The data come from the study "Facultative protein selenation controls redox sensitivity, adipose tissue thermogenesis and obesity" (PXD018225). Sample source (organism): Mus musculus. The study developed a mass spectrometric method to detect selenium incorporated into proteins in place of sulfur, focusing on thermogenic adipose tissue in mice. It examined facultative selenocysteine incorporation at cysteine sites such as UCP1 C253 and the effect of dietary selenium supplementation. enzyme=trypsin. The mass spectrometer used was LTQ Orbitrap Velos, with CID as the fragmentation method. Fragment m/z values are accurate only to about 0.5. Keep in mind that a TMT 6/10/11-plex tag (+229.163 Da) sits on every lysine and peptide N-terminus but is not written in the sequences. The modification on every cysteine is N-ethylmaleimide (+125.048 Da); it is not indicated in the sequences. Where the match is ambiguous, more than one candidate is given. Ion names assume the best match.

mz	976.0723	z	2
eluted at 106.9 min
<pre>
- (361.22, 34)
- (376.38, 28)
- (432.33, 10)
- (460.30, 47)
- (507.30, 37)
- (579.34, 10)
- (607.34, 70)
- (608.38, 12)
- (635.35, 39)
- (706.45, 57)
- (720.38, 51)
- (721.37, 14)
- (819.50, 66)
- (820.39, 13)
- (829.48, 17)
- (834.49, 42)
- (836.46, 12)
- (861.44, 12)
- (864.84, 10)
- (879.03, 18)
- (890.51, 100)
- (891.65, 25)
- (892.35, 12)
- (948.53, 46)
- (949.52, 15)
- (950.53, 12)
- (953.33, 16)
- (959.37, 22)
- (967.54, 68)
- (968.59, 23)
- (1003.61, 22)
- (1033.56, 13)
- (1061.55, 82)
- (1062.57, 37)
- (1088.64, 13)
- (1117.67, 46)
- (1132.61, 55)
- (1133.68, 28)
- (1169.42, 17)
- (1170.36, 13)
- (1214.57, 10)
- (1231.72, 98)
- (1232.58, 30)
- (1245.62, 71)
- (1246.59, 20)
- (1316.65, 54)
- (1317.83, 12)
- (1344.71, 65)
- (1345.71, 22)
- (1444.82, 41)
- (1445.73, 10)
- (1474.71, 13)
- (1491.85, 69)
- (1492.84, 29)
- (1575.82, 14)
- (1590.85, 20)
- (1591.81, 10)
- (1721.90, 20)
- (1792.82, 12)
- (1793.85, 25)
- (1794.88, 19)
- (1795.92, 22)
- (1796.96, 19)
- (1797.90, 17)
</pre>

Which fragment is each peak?
361.22 (b1) | 376.38 (y1) | 432.33 (a2) | 460.30 (b2) | 507.30 (y2) | 579.34 (a3) | 607.34 (b3) | 608.38 (b3 isotope) | 635.35 (y3) | 706.45 (y4) | 720.38 (b4) | 721.37 (b4 isotope) | 819.50 (y5) | 820.39 (y5 isotope) | 834.49 (b5) | 890.51 (y6) | 891.65 (y6 isotope) | 948.53 (b6) | 949.52 (b6 isotope) | 967.54 (precursor-H2O++) | 1003.61 (y7) | 1033.56 (a7) | 1061.55 (b7) | 1062.57 (b7 isotope) | 1117.67 (y8) | 1132.61 (b8) | 1133.68 (b8 isotope) | 1214.57 (y9-NH3) | 1231.72 (y9) | 1232.58 (y9 isotope) | 1245.62 (b9) | 1246.59 (b9 isotope) | 1316.65 (b10) | 1317.83 (b10 isotope) | 1344.71 (y10) | 1345.71 (y10 isotope) | 1444.82 (b11) | 1445.73 (b11 isotope) | 1491.85 (y11) | 1492.84 (y11 isotope) | 1575.82 (b12) | 1590.85 (y12) | 1591.81 (y12 isotope)

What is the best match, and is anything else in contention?
MVFINNIALAQMK [0.99]

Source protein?
Leucine-rich PPR motif-containing protein, mitochondrial (Lrpprc, Q6PB66), residues 1175 to 1187.

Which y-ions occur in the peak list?
y1, y2, y3, y4, y5, y6, y7, y8, y9, y10, y11 and y12.

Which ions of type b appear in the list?
b1, b2, b3, b4, b5, b6, b7, b8, b9, b10, b11 and b12.